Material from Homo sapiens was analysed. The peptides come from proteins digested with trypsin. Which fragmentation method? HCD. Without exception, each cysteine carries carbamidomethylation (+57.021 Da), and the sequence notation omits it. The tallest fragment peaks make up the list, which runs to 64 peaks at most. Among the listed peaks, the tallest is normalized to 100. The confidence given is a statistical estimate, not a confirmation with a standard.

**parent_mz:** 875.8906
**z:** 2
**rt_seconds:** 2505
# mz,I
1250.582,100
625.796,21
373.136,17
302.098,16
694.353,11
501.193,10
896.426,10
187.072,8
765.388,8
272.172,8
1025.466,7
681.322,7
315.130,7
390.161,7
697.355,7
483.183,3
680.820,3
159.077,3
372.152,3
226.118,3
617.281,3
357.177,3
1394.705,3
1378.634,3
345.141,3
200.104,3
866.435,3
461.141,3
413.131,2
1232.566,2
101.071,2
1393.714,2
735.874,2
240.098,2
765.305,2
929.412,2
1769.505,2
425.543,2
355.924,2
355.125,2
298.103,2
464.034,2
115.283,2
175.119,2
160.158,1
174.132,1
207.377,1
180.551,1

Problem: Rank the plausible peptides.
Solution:
- GEDAQPQEMASTSFPR (secure, 99%)

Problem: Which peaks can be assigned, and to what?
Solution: imm. Q = 101.071 | a2 = 159.077 | y1 = 175.119 | b2 = 187.072 | internal AQ = 200.104 | internal QP = 226.118 | y2 = 272.172 | b3 = 302.098 | internal DAQ = 315.130 | a4 = 345.141 | b4-18 = 355.125 | b4 = 373.136 | b5-18 = 483.183 | b5 = 501.193 | y11-17(2+) = 617.281 | y11(2+) = 625.796 | y12-18(2+) = 680.820 | y12-17(2+) = 681.322 | y6 = 694.353 | y7 = 765.388 | y8 = 896.426 | y9 = 1025.466 | y11-18 = 1232.566 | y11 = 1250.582 | y12 = 1378.634

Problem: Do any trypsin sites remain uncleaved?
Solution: Missed sites: 0.

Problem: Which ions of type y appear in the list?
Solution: y1, y2, y6, y7, y8, y9, y11 and y12.

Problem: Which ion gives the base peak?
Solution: m/z 1250.582 = y11; the last 11 residues (PQEMASTSFPR), charge 1+.

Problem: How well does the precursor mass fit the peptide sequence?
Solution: From the calculated m/z, 875.8887, an error of +2.2 ppm follows.